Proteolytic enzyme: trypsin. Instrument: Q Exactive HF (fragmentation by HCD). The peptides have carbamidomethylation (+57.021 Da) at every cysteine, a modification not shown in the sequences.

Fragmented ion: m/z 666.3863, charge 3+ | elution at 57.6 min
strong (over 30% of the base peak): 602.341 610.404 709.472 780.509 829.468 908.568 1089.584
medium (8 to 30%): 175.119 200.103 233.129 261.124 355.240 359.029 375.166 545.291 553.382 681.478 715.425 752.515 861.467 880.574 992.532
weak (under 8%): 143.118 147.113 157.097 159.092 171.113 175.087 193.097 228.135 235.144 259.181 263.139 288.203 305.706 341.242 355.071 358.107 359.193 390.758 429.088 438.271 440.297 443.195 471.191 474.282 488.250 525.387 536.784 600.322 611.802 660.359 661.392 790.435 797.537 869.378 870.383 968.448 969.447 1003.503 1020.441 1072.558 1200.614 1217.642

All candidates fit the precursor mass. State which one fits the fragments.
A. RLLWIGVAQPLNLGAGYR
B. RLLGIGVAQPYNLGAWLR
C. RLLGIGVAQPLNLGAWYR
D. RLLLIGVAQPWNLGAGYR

B

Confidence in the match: very strong, 99%
Fragment annotation: 175.119: y(1); 288.203: y(2); 474.282: y(3); 602.341: y(5); 715.425: y(6); 829.468: y(7); 992.532: y(8); 1089.584: y(9); 545.291: y(9)^2; 1217.642: y(10); 440.297: b(4); 553.382: b(5); 610.404: b(6); 305.706: b(6)^2; 709.472: b(7); 355.240: b(7)^2; 780.509: b(8); 390.758: b(8)^2; 908.568: b(9); 1072.558: y(9)-NH3; 536.784: y(9)-NH3^2; 1200.614: y(10)-NH3; 525.387: a(5); 681.478: a(7); 752.515: a(8); 880.574: a(9); 143.118: internal LG-CO; 157.097: internal GV; 171.113: internal LG; 200.103: internal AQ; 228.135: internal NL; 233.129: internal PY-CO; 261.124: internal PY; 375.166: internal PYN; 488.250: internal PYNL; 159.092: imm(W)